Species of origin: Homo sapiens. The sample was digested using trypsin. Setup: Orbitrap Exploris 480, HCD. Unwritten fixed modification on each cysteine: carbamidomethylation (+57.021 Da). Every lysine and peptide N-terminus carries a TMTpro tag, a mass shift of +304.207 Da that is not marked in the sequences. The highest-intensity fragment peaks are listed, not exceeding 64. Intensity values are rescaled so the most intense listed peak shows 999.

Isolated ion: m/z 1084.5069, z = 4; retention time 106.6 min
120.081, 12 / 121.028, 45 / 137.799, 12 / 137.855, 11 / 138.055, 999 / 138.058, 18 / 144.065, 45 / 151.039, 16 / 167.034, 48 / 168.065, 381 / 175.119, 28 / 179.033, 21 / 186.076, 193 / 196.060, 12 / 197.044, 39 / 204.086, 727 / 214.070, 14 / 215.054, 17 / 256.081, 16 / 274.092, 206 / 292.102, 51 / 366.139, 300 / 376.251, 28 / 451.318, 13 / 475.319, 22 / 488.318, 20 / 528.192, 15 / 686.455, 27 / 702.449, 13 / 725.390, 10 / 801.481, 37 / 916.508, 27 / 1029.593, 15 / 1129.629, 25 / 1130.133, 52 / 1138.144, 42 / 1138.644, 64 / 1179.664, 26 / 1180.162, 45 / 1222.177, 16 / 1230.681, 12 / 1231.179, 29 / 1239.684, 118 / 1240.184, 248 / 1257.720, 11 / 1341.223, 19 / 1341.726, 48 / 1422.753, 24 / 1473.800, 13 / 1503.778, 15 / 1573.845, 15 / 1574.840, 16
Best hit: AVNITSENLIDDVVSLIR carrying about 2060 Da of N-glycan of unsettled composition
Reliability: strong, 90%
Could also be: -
Measured neutral mass: 4333.998 Da
Fragment annotation: y1 = 175.119, y4 = 488.318, y6 = 686.455, y7 = 801.481, y8 = 916.508, y9 = 1029.593, y14 = 1573.845, b1 = 376.251, b2 = 475.319, b4 = 702.449, y11-17 = 1239.684, HexNAc fragment oxonium = 138.055, HexNAc fragment oxonium = 144.065, HexNAc-2H2O oxonium = 168.065, HexNAc-H2O oxonium = 186.076, HexNAc oxonium = 204.086, NeuAc-H2O oxonium = 274.092, NeuAc oxonium = 292.102, HexHexNAc oxonium = 366.139, Hex2HexNAc oxonium = 528.192, Y0(2+) = 1138.144, Y2(2+) = 1341.223, Y0(2+) iso1 = 1138.644, Y2(2+) iso1 = 1341.726, y14 iso1 = 1574.840